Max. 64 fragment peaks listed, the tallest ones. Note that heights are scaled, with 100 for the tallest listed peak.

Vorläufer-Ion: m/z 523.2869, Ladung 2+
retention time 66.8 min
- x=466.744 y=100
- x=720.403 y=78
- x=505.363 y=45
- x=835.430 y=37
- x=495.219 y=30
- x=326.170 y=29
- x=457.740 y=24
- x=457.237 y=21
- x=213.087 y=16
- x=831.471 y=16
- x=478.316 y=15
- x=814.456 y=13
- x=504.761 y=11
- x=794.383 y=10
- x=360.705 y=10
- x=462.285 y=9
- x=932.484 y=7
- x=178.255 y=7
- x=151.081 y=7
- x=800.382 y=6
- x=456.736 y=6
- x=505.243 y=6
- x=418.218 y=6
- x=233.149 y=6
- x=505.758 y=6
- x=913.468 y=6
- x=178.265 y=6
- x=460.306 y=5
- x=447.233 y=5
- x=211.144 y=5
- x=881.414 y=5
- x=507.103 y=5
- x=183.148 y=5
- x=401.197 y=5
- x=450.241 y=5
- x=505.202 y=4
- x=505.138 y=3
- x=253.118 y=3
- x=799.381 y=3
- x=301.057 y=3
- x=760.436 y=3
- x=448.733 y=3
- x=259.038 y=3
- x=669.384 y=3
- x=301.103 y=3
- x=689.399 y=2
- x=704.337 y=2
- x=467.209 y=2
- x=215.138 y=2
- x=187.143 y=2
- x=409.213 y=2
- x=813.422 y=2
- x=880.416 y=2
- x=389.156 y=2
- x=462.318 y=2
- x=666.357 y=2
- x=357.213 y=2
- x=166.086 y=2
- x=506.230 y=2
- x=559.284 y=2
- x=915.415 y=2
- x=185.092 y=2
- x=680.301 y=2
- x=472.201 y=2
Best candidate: LPDPSRFTL (99%)
Modifications: none | Theoretical neutral mass: 1044.5604 Da | Error: -1.1 ppm | Cleavages seen: 6 of 8 | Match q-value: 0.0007 | Source protein: MAP kinase-activating death domain protein (MADD, Q8WXG6) | Measured neutral mass: 1044.559 Da
Marked peaks: 233.149 [y2]; 720.403 [y6]; 360.705 [y6^2]; 835.430 [y7]; 418.218 [y7^2]; 932.484 [y8]; 466.744 [y8^2]; 211.144 [b2]; 326.170 [b3]; 666.357 [b6]; 813.422 [b7]; 457.740 [b8^2]; 215.138 [y2-H2O]; 409.213 [y7-H2O^2]; 448.733 [b8-H2O^2]; 183.148 [a2]; 185.092 [PS internal]; 213.087 [PD internal]

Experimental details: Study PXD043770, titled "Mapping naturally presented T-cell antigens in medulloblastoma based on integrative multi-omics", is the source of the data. The material is from Homo sapiens. Conditions of this sample: material: brain tumor tissue; clinical group: medulloblastoma; extract: HLA class I immunoprecipitation (W6/32). Peptides analyzed as is, no protease digest. Mass spectrometer: Orbitrap Fusion Lumos. Fragmentation method: CID.